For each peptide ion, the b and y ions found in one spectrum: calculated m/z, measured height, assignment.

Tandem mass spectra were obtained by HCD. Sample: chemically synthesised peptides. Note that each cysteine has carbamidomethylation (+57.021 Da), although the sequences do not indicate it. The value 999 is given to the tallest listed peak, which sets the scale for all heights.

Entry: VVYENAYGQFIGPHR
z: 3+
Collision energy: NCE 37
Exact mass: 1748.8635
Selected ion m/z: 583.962
m/z	Rel. Int.	assignment
175.119	310	y1
199.144	300	b2
205.119	30	y3^2+
233.630	40	y4^2+
290.172	30	y5^2+
312.178	40	y2
362.207	60	b3
363.706	20	y6^2+
409.231	240	y3
466.252	999	y4
491.250	20	b4
579.336	490	y5
605.293	20	b5
676.330	70	b6
726.405	430	y6
854.463	140	y7
911.485	709	y8
1074.548	400	y9
1145.585	120	y10
1259.628	100	y11

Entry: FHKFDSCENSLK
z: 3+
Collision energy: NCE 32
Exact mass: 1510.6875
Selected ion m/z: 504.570
m/z	Rel. Int.	assignment
147.113	909	y1
260.197	200	y2
280.653	20	b4^2+
285.135	999	b2
338.166	300	b5^2+
347.229	250	y3
375.676	100	y6^2+
381.682	100	b6^2+
413.230	130	b3
419.192	80	y7^2+
461.272	470	y4
461.697	100	b7^2+
476.706	10	y8^2+
526.219	110	b8^2+
560.298	130	b4
583.240	170	b9^2+
590.314	589	y5
614.287	559	y10^2+
626.756	180	b10^2+
675.325	130	b5
682.817	569	y11^2+
750.345	320	y6
762.357	60	b6
837.377	280	y7
922.388	30	b7
952.404	140	y8
1051.430	30	b8
1099.472	250	y9
1227.567	40	y10
1252.505	30	b10

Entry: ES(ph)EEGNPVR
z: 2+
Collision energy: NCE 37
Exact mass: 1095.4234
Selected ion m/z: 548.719
m/z	Rel. Int.	assignment
175.119	320	y1
274.187	70	y2
297.048	10	b2
371.240	999	y3
485.283	170	y4
542.305	829	y5
671.347	390	y6
800.390	90	y7

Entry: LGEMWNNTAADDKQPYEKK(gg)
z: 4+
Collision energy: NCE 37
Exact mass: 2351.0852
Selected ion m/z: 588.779
m/z	Rel. Int.	assignment
171.113	210	b2
261.156	40	y1
300.155	300	b3
389.251	370	y2
389.708	50	y5^2+
431.196	100	b4
517.785	40	y7^2+
518.293	150	y3
575.299	50	y8^2+
617.275	70	b5
632.812	50	y9^2+
668.331	110	y10^2+
681.357	100	y4
703.849	130	y11^2+
731.318	60	b6
754.373	40	y12^2+
778.409	999	y5
845.361	30	b7
906.468	50	y6
1034.563	40	y7
1264.617	40	y9
1335.654	40	y10